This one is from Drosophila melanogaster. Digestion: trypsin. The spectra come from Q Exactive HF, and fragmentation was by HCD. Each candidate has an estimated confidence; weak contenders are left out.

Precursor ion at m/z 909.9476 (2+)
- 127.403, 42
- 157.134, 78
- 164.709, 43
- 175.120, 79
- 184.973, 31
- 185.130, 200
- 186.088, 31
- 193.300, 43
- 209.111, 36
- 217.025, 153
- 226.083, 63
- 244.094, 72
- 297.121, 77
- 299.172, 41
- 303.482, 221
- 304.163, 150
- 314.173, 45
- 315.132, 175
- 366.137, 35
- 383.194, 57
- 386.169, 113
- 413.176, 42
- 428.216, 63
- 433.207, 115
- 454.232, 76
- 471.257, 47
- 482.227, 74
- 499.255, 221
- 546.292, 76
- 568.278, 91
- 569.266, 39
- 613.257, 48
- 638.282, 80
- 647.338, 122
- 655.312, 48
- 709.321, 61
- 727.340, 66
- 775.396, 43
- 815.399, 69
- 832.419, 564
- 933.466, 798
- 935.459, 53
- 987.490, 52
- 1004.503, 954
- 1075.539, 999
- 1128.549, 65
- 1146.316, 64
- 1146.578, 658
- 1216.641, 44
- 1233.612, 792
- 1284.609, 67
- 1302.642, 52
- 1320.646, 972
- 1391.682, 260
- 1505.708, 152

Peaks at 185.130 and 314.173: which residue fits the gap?
The gap is 129.043, which matches glutamate (E), residue mass 129.043.

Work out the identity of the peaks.
y1 +R at 175.12, y2 +E at 304.16, y3 +E at 433.21, y4 +L at 546.29, y5 +T at 647.34, y6 +Q at 775.40, y7 +G at 832.42, y8 +T at 933.47, y9 +A at 1004.50, y10 +A at 1075.54, y11 +A at 1146.58, y12 +S at 1233.61, y13 +S at 1320.65, y14 +A at 1391.68, b2 +LA at 185.13, b3 +E at 314.17, b4 +N at 428.22, b5 +A at 499.26, b9 at 815.40, b11 +AT at 987.49, y13-H2O at 1302.64, b5-NH3 at 482.23, b6-H2O at 568.28, b6-NH3 at 569.27, b7-H2O at 655.31, a2 at 157.13, a5 at 471.26, int(NA) at 186.09, int(EN-H2O) at 226.08, int(EN) at 244.09, int(AEN-H2O) at 297.12, int(AEN) at 315.13, int(AENA) at 386.17

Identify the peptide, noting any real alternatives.
LAENASSAAATGQTLEER, 99%